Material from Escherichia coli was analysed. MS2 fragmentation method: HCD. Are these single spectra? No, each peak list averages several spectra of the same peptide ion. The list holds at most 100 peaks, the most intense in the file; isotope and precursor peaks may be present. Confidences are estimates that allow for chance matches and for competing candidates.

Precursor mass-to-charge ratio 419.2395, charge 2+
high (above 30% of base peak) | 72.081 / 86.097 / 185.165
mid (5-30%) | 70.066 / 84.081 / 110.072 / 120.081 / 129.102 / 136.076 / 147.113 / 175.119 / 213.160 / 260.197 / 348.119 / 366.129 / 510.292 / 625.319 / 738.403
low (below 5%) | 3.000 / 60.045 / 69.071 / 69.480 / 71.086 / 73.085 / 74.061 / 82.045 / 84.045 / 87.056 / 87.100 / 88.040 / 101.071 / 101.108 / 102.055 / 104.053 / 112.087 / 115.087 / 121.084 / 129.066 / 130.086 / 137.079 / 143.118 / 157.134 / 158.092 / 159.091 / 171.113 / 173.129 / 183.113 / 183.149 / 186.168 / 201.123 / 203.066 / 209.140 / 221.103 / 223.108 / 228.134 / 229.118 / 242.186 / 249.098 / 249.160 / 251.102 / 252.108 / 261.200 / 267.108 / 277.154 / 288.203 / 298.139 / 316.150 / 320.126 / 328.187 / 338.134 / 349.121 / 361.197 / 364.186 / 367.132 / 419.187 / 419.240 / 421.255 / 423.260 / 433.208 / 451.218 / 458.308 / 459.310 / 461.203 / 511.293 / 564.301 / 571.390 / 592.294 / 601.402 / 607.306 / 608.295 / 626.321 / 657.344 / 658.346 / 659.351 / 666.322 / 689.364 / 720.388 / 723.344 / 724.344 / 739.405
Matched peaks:
147.113: y1 +K
260.197: y2 +I
423.260: y3 +Y
510.292: y4 +S
625.319: y5 +D
738.403: y6 +L
213.160: b2 +VL
328.187: b3 +D
129.102: y1-H2O
130.086: y1-NH3
242.186: y2-H2O
607.306: y5-H2O
608.295: y5-NH3
720.388: y6-H2O
185.165: a2
419.240: precursor++
201.123: int LD-CO
203.066: int DS
223.108: int SY-CO
229.118: int LD
249.160: int YI-CO
251.102: int SY
277.154: int YI
298.139: int LDS-H2O
316.150: int LDS
348.119: int DSY-H2O
364.186: int SYI
366.129: int DSY
60.045: Imm-S
72.081: Imm-V
84.081: Imm-K-NH3
86.097: Imm-L/I
88.040: Imm-D
101.108: Imm-K
136.076: Imm-Y
73.085: Imm-V isotope
87.100: Imm-L/I isotope
137.079: Imm-Y isotope
186.168: a2 isotope
252.108: int SY isotope
261.200: y2 isotope
349.121: int DSY-H2O isotope
367.132: int DSY isotope
511.293: y4 isotope
626.321: y5 isotope
739.405: y6 isotope
Best hit: VLDSYIK (99%)
Mods: none
Cleavages seen: 6 of 6
Source protein: Transcriptional repressor RcnR (rcnR, P64530)
Species: Escherichia coli
Residues whose order the peaks leave open: none